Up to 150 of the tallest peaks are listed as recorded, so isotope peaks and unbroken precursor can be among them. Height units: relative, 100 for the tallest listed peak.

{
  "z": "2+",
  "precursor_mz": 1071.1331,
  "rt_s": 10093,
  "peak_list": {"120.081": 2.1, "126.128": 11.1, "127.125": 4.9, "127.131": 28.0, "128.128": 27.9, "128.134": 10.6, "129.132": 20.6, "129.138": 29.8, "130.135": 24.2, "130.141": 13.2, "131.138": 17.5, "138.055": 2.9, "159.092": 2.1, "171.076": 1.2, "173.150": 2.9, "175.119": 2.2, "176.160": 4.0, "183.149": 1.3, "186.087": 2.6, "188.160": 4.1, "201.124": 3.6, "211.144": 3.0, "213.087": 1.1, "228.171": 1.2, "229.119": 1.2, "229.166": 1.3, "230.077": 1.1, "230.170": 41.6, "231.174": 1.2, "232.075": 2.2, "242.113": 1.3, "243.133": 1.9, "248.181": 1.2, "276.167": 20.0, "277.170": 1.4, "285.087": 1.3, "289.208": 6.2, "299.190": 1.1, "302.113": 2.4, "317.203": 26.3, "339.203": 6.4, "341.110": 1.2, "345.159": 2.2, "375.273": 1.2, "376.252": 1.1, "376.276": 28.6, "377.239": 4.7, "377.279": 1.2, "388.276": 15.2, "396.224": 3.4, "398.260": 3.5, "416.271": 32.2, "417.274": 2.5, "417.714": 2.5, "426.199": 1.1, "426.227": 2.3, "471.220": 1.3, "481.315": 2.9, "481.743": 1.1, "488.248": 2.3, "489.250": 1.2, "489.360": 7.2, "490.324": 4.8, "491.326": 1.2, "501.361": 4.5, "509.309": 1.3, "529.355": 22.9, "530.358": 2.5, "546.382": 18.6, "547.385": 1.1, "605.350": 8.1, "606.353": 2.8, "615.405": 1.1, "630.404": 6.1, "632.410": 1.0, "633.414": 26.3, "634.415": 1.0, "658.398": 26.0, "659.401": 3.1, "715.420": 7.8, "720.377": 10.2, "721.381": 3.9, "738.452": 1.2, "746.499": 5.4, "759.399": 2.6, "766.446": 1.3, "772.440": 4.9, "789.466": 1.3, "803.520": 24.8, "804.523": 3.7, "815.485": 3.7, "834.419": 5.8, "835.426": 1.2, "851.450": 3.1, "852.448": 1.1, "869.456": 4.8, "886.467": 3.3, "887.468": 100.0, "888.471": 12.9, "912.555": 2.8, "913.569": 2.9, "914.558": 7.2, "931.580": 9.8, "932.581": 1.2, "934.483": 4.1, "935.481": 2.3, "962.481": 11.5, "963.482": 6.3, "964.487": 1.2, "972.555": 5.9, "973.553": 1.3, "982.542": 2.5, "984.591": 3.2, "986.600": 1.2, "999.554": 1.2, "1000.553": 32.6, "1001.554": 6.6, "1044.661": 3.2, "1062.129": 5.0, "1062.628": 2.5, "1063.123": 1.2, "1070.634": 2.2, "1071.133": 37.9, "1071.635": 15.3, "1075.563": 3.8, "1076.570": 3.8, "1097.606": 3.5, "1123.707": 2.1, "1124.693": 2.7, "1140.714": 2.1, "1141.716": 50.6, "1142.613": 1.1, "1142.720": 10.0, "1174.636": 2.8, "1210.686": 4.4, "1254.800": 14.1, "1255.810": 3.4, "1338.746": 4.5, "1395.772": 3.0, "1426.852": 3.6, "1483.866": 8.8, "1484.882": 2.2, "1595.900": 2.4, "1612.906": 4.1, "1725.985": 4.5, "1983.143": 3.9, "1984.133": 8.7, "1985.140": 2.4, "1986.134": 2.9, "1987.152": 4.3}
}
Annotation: b7 at 887.468, y9 at 1141.716, tag ion at 230.170, parent²⁺ at 1071.133, b8 at 1000.553, b2 at 416.271, tag reporter at 129.138, y1 at 376.276, tag reporter at 127.131, tag reporter at 128.128, b1 at 317.203, y4 at 633.414, b4 at 658.398, y6 at 803.520, tag reporter at 130.135, b3 at 529.355, tag reporter at 129.132, y3 at 546.382, tag reporter at 131.138, parent²⁺+i at 1071.635, a2 at 388.276, y10 at 1254.800, tag reporter at 130.141, b7+i at 888.471, tag reporter at 126.128, tag reporter at 128.134, y9+i at 1142.720, y7 at 931.580, y13 at 1483.866, b5 at 715.420, y2 at 489.360, y7-NH3 at 914.558, b8+i at 1001.554, PLQ internal at 339.203, a1 at 289.208, a4 at 630.404, a8 at 972.555, y5 at 746.499, parent-H2O²⁺ at 1062.129, b6 at 772.440, tag reporter at 127.125, b7-H2O at 869.456, y15 at 1725.985, b11 at 1338.746, a3 at 501.361, b10 at 1210.686, y14 at 1612.906, y6+i at 804.523, LS internal at 201.124, y12 at 1426.852, b9 at 1097.606, b2-H2O at 398.260, PLQG internal at 396.224, y10+i at 1255.810, y8 at 1044.661, b4+i at 659.401, b12 at 1395.772, IP internal at 211.144, y7-H2O at 913.569, y9-NH3 at 1124.693, QG internal at 186.087, b2+i at 417.274, b8-H2O at 982.542, parent-H2O²⁺+i at 1062.628, b3+i at 530.358, b14 at 1595.900, y13+i at 1484.882, y9-H2O at 1123.707, LE internal at 243.133, IP-CO internal at 183.149, a8+i at 973.553, PLQGL internal at 509.309, y1+i at 377.279, parent-H2O²⁺+2i at 1063.123, y7+i at 932.581, tag ion+i at 231.174, DI internal at 229.119, y3+i at 547.385, y4-H2O at 615.405, GGD internal at 230.077, y4+i at 634.415
Best match: (tmt)-SVLEGGDIPLQGLSGLK(tmt), probability 99%
PTMs: a TMT 6/10/11-plex tag on the N-terminus and a TMT 6/10/11-plex tag on K17
Molecular formula: C90[13C]8H167N21[15N]2O29
Precursor mass error: +0.3 ppm
Share of listed intensity explained: 81%
Bond coverage: 16 of 16
Protein's organism: Homo sapiens
Precursor neutral mass: 2140.252 Da

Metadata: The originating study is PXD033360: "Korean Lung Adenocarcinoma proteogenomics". Sample from Homo sapiens. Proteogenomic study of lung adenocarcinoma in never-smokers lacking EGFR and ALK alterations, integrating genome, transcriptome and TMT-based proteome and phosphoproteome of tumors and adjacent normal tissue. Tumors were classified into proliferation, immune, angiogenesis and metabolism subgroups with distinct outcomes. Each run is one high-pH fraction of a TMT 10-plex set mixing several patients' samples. Recorded for this sample: material: lung tissue; clinical group: never-smoker lung adenocarcinoma without EGFR or ALK alteration; extract: tryptic peptides, high-pH reversed-phase fraction, global proteome; fraction: 7. Protein cleavage by trypsin. Fragmentation by HCD; spectra measured on Q Exactive.